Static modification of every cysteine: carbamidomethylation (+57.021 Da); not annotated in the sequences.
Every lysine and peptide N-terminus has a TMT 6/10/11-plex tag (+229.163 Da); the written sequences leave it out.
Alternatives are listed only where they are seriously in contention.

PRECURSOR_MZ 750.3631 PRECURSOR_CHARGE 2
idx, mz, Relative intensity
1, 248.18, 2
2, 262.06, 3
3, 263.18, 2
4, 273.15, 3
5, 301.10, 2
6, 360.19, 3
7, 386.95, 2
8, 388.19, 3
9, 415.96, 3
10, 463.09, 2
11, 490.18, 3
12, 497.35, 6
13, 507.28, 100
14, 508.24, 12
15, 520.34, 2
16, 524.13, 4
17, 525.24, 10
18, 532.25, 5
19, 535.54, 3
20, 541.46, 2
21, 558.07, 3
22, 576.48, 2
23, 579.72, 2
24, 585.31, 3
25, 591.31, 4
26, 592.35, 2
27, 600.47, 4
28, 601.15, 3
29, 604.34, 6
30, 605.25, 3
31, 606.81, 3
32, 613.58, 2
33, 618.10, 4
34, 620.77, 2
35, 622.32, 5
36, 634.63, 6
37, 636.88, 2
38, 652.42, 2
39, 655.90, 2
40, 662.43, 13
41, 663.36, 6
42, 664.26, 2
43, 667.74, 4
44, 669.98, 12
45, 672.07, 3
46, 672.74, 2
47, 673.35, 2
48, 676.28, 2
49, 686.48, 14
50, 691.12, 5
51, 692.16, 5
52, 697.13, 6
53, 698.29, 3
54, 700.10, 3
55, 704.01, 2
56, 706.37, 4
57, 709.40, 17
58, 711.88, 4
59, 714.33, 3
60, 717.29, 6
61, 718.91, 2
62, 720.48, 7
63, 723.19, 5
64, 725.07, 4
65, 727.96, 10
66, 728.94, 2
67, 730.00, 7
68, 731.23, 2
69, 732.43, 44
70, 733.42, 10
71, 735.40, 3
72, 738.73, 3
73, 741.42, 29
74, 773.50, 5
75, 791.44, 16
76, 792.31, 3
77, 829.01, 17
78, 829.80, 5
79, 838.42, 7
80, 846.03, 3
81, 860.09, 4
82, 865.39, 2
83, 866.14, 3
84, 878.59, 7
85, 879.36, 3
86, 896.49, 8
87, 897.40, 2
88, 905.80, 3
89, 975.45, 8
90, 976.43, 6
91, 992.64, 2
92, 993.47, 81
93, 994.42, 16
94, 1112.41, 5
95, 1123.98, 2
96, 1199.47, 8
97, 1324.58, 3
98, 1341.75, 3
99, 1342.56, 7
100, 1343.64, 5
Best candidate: ASHHESN[Deamidated]GFAGR, probability 0.99
Modifications: deamidation on N7 | Elemental formula: C60[13C]4H95N20[15N]O21 | Precursor error: +0.0 ppm | Cleavages seen: 7 of 11 | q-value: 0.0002 | Protein match: Isoform 6 of Mitogen-activated protein kinase kinase kinase kinase 4 (MAP4K4, O95819-6) | Position in protein: 817-828 | Taxon: Homo sapiens | Observed mass: 1498.712 Da | Order not fixed by the main ion series: G8-R12
Annotated peaks: 273.15 [a1], 360.19 [a2], 388.19 [b2], 497.35 [a3], 507.28 [y5], 508.24 [y5 isotope], 525.24 [b3], 622.32 [y6], 662.43 [b4], 663.36 [b4 isotope], 709.40 [y7], 741.42 [p-H2O++], 773.50 [b5-H2O], 791.44 [b5], 792.31 [b5 isotope], 838.42 [y8], 878.59 [b6], 993.47 [b7], 994.42 [b7 isotope], 1199.47 [y11]

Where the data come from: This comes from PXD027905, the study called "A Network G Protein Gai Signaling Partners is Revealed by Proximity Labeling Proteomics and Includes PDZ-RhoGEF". The sample comes from Homo sapiens. The proteins were cleaved with trypsin. Instrument used: Orbitrap Fusion. Fragmentation used: CID. Fragments were measured at unit resolution, so match them within 0.5 m/z.